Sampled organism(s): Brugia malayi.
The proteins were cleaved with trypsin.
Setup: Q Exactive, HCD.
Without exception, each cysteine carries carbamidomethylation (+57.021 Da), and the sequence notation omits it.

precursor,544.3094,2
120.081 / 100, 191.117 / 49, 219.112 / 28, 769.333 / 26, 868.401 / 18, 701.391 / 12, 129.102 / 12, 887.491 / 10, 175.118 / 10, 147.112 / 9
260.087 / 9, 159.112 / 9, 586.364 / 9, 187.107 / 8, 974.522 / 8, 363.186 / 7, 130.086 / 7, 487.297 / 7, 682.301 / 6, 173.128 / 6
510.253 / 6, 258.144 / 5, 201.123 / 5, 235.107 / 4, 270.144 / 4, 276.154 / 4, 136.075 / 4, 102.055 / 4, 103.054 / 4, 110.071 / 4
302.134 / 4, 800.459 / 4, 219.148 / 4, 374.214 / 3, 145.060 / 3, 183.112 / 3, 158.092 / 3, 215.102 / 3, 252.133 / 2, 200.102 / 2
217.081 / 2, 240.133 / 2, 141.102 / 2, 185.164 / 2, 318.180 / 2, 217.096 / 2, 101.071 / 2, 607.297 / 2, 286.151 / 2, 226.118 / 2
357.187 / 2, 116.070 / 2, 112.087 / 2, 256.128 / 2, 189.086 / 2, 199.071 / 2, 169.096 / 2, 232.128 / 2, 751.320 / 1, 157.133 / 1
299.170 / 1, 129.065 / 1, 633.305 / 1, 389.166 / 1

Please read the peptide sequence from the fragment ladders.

Precursor m/z 544.3094 at 2+ works out to 1086.604 Da neutral mass.

y series, read from the C-terminus, beginning at water plus a proton (19.018):
y1 175.118: +156.100 = R
y3 374.214: +199.096 = tentatively A + Q, order unknown
y4 487.297: +113.083 = L/I
y5 586.364: +99.067 = V
y6 701.391: +115.027 = D
y7 800.459: +99.068 = V
y8 887.491: +87.032 = S
y9 974.522: +87.031 = S
From the final y ion to the full peptide (MH+): 113.09 = L/I

Together the steps give LSSVDVL[199.096]R, with each open stretch written as its mass. L is written for L/I.

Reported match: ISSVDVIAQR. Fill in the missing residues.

199.096 = AQ (calculated 199.096)
The whole peptide comes to 1086.603 Da, against 1086.604 measured.

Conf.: very high
Fragment annotation:
m/z 701.39: y6
m/z 887.49: y8
m/z 175.12: y1
m/z 586.36: y5
m/z 974.52: y9
m/z 487.30: y4
m/z 173.13: a2
m/z 201.12: b2
m/z 270.14: b3-H2O
m/z 800.46: y7
m/z 374.21: y3
m/z 183.11: b2-H2O
m/z 158.09: y1-NH3
m/z 101.07: Imm-Q
m/z 286.15: y2-NH3
m/z 357.19: y3-NH3
m/z 112.09: Imm-R-NH3
Looks chimeric with: AFVSGDFSEK [z=2] - y1 147.11, b2 219.11, y2 276.15, b3 318.18, y3 363.19, y4 510.25, y6 682.30, y7 769.33, y8 868.40